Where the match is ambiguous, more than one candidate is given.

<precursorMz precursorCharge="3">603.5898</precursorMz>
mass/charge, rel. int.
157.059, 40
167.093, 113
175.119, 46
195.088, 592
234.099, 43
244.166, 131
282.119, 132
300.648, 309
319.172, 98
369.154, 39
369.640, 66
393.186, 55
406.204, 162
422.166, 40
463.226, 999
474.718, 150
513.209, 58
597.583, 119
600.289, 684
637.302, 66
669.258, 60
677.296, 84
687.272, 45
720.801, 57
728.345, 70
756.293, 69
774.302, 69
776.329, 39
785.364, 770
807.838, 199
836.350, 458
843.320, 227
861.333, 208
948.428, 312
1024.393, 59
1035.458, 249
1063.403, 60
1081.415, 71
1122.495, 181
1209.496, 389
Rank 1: HGSSSGSSSSYGQHGSGSR
Match confidence: secure
Calculated monoisotopic mass: 1807.7470 Da
Intensity explained: 90%
Source protein: Hornerin (HRNR, Q86YZ3)
Stretches of unproven order: G17-S18
Interpreted peaks: 175.119 = y1 | 319.172 = y3 | 406.204 = y4 | 463.226 = y5 | 600.289 = y6 | 300.648 = y6 2+ | 728.345 = y7 | 785.364 = y8 | 393.186 = y8 2+ | 948.428 = y9 | 474.718 = y9 2+ | 1035.458 = y10 | 1122.495 = y11 | 677.296 = y14 2+ | 720.801 = y15 2+ | 807.838 = y17 2+ | 836.350 = y18 2+ | 195.088 = b2 | 282.119 = b3 | 369.154 = b4 | 513.209 = b6 | 687.272 = b8 | 774.302 = b9 | 861.333 = b10 | 1024.393 = b11 | 1081.415 = b12 | 669.258 = b8-H2O | 756.293 = b9-H2O | 843.320 = b10-H2O | 422.166 = b10-H2O 2+ | 1063.403 = b12-H2O | 167.093 = a2 | 597.583 = prec-H2O 3+

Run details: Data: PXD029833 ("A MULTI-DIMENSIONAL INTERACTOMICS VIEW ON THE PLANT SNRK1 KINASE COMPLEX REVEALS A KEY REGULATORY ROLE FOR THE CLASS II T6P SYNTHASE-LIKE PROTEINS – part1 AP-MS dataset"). The origin of the sample is Arabidopsis thaliana. The enzyme used for digestion was trypsin.